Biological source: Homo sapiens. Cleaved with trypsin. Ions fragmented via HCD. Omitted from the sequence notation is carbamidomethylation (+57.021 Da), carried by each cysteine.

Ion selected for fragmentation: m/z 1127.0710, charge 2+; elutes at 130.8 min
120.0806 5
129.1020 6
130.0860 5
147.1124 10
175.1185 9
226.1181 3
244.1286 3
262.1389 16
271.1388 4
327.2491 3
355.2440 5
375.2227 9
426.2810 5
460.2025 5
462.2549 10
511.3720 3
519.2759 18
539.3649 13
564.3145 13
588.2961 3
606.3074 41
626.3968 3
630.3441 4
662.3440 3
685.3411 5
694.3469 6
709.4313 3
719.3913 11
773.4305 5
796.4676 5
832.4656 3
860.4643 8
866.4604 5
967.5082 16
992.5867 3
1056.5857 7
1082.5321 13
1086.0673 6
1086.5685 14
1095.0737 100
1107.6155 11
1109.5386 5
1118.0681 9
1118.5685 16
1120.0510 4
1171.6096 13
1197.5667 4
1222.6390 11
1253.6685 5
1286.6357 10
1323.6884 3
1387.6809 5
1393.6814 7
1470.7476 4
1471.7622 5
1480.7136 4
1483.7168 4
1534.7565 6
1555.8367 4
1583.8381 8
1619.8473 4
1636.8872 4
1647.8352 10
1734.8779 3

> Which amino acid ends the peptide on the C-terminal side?
Lysine [K].

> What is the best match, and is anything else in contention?
1. RVVALSM[Oxidation]SPVDDTFISGSLDK (secure)

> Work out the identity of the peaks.
147.1124 → y1
262.1389 → y2
375.2227 → y3
462.2549 → y4
519.2759 → y5
606.3074 → y6
719.3913 → y7
866.4604 → y8
967.5082 → y9
1082.5321 → y10
1197.5667 → y11
1393.6814 → y13
1480.7136 → y14
355.2440 → b3
426.2810 → b4
539.3649 → b5
626.3968 → b6
773.4305 → b7
860.4643 → b8
1056.5857 → b10
1171.6096 → b11
1286.6357 → b12
1387.6809 → b13
694.3469 → b13^2
1534.7565 → b14
1647.8352 → b15
1734.8779 → b16
129.1020 → y1-18
130.0860 → y1-17
244.1286 → y2-18
588.2961 → y6-18
709.4313 → b7-64
796.4676 → b8-64
992.5867 → b10-64
1107.6155 → b11-64
1222.6390 → b12-64
1323.6884 → b13-64
685.3411 → b13-18^2
1470.7476 → b14-64
1583.8381 → b15-64
327.2491 → a3
511.3720 → a5
832.4656 → a8
1619.8473 → a15
1095.0737 → precursor-64^2
1118.0681 → precursor-18^2
1118.5685 → precursor-17^2
120.0806 → immonium F
1471.7622 → b14-64 iso1

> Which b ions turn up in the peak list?
b3, b4, b5, b6, b7, b8, b10, b11, b12, b13, b14, b15 and b16.